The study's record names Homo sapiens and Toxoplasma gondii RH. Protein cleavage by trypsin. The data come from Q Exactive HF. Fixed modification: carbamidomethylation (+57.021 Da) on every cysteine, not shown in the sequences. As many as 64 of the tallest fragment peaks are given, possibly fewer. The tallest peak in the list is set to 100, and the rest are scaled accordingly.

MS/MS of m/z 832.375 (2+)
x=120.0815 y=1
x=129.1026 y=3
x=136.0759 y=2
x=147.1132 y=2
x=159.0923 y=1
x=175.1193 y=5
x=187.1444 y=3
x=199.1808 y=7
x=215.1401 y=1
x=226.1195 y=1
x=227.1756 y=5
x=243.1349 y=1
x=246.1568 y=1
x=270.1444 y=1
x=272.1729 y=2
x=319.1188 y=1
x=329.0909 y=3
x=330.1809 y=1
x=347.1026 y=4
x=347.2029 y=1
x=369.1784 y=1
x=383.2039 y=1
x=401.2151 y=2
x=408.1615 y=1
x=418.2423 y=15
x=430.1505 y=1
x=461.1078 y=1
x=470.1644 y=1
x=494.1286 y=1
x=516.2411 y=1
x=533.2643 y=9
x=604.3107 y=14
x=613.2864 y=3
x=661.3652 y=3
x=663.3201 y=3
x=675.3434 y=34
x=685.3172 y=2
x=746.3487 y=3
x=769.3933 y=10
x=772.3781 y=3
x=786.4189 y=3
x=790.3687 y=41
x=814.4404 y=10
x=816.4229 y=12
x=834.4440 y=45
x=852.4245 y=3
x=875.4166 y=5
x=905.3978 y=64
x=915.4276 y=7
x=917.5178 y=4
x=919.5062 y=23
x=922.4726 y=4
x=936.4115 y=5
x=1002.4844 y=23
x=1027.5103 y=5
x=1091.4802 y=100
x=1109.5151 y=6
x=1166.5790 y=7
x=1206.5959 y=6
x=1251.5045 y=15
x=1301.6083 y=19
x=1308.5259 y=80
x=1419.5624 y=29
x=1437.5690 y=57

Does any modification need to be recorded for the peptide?
Negative.

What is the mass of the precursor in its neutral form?
First m/z − 1.00728, then × 2: 1662.735 Da.

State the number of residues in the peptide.
Residue count: 15.

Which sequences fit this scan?
LLEGCWDDAADATAR (prob. 99%)

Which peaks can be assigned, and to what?
159.0923: imm. W; 175.1193: y1; 199.1808: a2; 215.1401: int. LE-CO; 227.1756: b2; 243.1349: int. LE; 246.1568: y2; 329.0909: int. EGC-H2O; 330.1809: y3-NH3; 347.1026: int. EGC; 347.2029: y3; 401.2151: y4-NH3; 418.2423: y4; 516.2411: y5-NH3; 533.2643: y5; 604.3107: y6; 675.3434: y7; 790.3687: y8; 905.3978: y9; 1091.4802: y10; 1251.5045: y11; 1308.5259: y12; 1419.5624: y13-H2O; 1437.5690: y13

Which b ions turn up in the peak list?
b2.

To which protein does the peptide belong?
DNA-directed RNA polymerase subunit beta (BN1205_054460, A0A0F7UQ34, Toxoplasma gondii), residues 315 to 329; number of other genes with the same peptide: 1.